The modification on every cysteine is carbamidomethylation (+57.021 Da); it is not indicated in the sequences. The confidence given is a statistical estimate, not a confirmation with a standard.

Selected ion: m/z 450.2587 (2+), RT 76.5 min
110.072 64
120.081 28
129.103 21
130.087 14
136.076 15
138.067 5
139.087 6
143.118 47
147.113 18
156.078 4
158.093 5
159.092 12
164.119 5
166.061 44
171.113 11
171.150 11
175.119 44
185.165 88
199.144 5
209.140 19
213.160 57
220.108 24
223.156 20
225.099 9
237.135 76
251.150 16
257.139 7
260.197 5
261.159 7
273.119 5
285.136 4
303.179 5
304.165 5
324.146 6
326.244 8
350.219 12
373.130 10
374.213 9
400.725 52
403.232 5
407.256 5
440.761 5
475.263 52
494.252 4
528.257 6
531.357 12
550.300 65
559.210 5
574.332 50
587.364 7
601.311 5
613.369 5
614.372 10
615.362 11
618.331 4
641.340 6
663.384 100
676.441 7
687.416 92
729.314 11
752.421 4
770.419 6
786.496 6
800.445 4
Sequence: VHIFIDR
Assignment confidence: high, 95%
Elemental formula: C42H66N12O10 | Calculated monoisotopic mass: 898.5025 Da | Error: +0.4 ppm | Intensity explained: 37% | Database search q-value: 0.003
Marked peaks:
110.07 imm. H
120.08 imm. F
158.09 y1-NH3
175.12 y1
209.14 a2
237.14 b2
273.12 y2-NH3
350.22 b3
400.73 y6^2+
403.23 y3
550.30 y4
663.38 y5
800.45 y6

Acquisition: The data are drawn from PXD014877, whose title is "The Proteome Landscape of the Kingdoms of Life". Conditions of this sample: organism: Gallus gallus; fraction: high-pH fraction 7. Proteins were subjected to digestion with trypsin. The spectra come from Q Exactive, and fragmentation was by HCD.